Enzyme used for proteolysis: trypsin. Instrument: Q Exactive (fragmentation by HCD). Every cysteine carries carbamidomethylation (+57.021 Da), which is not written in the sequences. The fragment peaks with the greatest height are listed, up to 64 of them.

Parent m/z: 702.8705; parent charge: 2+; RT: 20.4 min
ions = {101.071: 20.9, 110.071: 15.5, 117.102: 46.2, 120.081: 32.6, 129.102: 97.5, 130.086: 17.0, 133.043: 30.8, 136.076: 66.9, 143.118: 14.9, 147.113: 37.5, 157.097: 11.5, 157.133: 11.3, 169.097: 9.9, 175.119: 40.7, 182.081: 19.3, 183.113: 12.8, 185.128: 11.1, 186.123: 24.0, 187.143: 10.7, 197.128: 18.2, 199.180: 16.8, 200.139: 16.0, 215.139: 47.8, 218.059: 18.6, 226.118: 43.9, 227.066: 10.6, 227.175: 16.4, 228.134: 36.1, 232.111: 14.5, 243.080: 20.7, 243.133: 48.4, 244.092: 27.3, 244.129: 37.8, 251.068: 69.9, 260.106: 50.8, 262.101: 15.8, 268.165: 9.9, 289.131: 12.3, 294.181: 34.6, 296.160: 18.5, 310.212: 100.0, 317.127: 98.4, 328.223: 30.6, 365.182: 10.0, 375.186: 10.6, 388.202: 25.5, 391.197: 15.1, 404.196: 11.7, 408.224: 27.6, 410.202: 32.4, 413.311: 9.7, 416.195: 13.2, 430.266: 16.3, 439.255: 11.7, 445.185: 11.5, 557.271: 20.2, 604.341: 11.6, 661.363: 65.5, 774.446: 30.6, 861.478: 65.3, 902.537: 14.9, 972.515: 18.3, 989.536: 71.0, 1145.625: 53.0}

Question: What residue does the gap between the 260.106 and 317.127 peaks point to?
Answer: The residue matching the gap of 57.021 is glycine (G), residue mass 57.021.

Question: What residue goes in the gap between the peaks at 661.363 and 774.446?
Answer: Delta = 113.083; match: leucine or isoleucine (L/I) (residue mass 113.084).

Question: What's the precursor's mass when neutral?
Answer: 1403.726 Da, where the mass equals 2 times (m/z − 1.00728).

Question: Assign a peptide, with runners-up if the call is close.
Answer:
* VCGVQSLGGTGTLR | 0.99

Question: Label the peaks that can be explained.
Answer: imm. Q at 101.07, imm. C(cam) at 133.04, y1 at 175.12, internal-LGG at 228.13, a2 at 232.11, b2 at 260.11, a3 at 289.13, b3 at 317.13, a4 at 388.20, b4 at 416.20, internal-CGVQ at 445.19, y6 at 604.34, y7 at 661.36, y8 at 774.45, y9 at 861.48, y10-NH3 at 972.52, y10 at 989.54, y12 at 1145.63

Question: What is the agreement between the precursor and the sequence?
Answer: Error in ppm: +5.2 (calculated m/z 702.8668).

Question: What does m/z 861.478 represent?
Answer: The peak at m/z 861.478 belongs to y9, i.e. the last 9 residues (SLGGTGTLR), charge 1+.